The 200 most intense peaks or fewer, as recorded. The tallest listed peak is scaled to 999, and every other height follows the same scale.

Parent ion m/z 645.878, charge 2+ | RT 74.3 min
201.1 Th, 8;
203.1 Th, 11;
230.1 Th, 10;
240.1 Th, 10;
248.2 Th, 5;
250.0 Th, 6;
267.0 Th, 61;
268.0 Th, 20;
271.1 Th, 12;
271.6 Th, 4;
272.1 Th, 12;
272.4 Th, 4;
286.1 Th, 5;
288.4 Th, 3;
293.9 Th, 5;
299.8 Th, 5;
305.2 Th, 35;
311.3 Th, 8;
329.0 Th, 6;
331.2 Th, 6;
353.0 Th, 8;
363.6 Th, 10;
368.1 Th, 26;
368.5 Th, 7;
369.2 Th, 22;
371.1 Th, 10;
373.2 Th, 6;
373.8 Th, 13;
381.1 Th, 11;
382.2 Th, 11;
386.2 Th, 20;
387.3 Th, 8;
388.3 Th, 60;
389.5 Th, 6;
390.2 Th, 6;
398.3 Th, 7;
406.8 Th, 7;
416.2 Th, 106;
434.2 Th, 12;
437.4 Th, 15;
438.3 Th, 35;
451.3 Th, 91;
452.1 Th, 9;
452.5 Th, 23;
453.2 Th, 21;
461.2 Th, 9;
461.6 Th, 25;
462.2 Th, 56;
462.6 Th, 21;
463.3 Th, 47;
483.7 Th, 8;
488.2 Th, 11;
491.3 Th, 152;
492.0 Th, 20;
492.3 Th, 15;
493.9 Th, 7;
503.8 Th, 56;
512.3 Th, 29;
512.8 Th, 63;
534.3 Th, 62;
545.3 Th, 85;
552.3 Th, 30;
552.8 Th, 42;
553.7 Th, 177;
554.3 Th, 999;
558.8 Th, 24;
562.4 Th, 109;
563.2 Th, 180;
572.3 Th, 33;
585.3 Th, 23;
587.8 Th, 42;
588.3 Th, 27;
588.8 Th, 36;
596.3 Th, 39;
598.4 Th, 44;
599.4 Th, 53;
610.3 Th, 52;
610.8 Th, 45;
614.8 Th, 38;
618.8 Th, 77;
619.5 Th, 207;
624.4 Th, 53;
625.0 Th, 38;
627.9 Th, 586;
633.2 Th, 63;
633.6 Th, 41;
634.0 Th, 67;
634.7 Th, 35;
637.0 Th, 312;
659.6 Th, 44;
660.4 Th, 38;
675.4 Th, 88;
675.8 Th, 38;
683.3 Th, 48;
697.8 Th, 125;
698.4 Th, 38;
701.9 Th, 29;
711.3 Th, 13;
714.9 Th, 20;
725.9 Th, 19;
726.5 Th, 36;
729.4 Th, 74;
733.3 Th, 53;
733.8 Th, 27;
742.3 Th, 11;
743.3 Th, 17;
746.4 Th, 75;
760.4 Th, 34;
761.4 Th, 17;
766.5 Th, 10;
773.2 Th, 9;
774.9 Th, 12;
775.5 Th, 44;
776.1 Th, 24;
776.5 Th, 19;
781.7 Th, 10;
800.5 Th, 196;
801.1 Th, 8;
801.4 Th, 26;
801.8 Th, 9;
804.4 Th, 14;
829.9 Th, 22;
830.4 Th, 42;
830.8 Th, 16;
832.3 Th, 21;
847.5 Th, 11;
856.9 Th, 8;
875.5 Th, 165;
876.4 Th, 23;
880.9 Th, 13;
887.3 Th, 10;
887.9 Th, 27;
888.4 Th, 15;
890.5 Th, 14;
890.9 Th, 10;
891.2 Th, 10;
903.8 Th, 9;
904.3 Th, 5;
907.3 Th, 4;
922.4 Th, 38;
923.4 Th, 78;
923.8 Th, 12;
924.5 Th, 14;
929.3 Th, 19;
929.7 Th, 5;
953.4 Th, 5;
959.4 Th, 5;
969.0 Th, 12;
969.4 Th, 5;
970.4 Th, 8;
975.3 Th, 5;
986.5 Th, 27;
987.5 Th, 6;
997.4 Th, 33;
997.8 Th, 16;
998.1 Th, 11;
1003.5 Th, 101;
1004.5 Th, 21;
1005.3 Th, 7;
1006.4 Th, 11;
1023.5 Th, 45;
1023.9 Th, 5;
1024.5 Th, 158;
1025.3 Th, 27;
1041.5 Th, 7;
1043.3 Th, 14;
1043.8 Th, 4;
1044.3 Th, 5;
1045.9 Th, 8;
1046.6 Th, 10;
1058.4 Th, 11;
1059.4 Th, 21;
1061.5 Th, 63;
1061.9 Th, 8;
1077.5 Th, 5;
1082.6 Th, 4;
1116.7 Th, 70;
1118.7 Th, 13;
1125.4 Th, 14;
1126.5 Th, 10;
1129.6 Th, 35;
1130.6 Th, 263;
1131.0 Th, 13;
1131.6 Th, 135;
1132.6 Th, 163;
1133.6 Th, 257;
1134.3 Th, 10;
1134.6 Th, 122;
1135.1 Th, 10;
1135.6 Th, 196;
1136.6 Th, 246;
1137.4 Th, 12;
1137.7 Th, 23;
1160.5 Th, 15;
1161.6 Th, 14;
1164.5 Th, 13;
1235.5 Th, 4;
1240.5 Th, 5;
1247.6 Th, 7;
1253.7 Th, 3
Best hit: [TMTpro]-WAIAEQIR
Estimated confidence: very high, 99%
Modified residues: a TMTpro tag on the N-terminus
Elemental formula: C53[13C]7H96N14[15N]2O15
Theoretical neutral mass: 1289.7417 Da
Cleavages seen: 7 of 7
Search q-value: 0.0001
From protein: Acetyl-CoA synthetase (ADP-forming) alpha chain (KY5_6943c, A0A291QJS1)
Location: 195-202
Measured neutral mass: 1289.741 Da
Residues the ladder does not order: none
Fragment assignments: 637.0 is prec-H2O²⁺, 800.5 is y7, 875.5 is b5, 491.3 is b1, 562.4 is b2, 416.2 is y3, 1003.5 is b6, 675.4 is b3, 545.3 is y4, 746.4 is b4, 729.4 is y6, 1116.7 is b7, 534.3 is a2, 599.4 is y5-NH3, 598.4 is y5-H2O, 986.5 is b6-NH3, 876.4 is b5 M+1, 1004.5 is b6 M+1, 987.5 is b6-NH3 M+1

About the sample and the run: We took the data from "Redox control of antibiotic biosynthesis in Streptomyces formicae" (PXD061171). The specimen is from Streptomyces formicae. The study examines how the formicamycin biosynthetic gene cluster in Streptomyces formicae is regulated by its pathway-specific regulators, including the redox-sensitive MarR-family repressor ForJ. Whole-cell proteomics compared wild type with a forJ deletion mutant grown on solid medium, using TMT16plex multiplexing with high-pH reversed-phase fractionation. Sample conditions: material: whole-cell biomass; medium: SFM agar; time: 5 days growth. The digestion used trypsin. Run on Orbitrap Eclipse, fragmented with CID. Fragment tolerance: 0.5 m/z.